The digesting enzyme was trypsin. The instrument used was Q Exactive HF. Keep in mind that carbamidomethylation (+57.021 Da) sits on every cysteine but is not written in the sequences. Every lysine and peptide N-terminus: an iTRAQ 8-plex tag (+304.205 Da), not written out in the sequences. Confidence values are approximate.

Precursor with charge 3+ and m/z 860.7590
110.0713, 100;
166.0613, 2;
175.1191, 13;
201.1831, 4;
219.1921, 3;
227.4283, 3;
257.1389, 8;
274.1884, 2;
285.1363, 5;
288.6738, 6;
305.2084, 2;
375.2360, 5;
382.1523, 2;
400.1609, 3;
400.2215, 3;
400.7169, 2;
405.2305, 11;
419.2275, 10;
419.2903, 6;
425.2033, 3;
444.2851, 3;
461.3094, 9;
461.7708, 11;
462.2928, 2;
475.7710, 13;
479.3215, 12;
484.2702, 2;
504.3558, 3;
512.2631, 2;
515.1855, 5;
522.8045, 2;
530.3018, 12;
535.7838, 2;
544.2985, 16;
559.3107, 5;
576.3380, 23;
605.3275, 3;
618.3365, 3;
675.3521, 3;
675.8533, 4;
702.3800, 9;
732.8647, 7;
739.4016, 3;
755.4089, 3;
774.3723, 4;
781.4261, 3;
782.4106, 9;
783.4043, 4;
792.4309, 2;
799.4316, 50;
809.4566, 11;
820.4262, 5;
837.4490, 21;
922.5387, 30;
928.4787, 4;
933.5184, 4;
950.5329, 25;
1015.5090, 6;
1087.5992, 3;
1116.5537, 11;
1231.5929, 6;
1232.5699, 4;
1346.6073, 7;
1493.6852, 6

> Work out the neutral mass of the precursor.
First m/z − 1.00728, then × 3: 2579.255 Da.

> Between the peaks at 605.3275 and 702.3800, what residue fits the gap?
The difference is 97.0525, which corresponds to proline (P), residue mass 97.0528.

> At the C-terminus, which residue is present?
The residue is arginine (R).

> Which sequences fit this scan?
RN(+0.98)GGFIHFDDTSEPPTETVR
Estimated probability: 99%
Other contenders: none

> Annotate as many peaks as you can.
immonium H 110.0713
y1 175.1191
HF-CO internal 257.1389
y2 274.1884
HF internal 285.1363
b2^2 288.6738
y3 375.2360
HFD internal 400.1609
y7^2 400.2215
b5^2 419.2275
EPPT internal 425.2033
b1 461.3094
b6^2 475.7710
HFDD internal 515.1855
b7-NH3^2 535.7838
b7^2 544.2985
b2-NH3 559.3107
b2 576.3380
y5 605.3275
b9^2 675.3521
b9^2+i 675.8533
y6 702.3800
b10^2 732.8647
b11-H2O^2 774.3723
y7-H2O 781.4261
y7-NH3 782.4106
y7 799.4316
a5 809.4566
b5-NH3 820.4262
b5 837.4490
a6 922.5387
y8 928.4787
b6-NH3 933.5184
b6 950.5329
y9 1015.5090
b7 1087.5992
y10 1116.5537
y11 1231.5929
y12 1346.6073
y13 1493.6852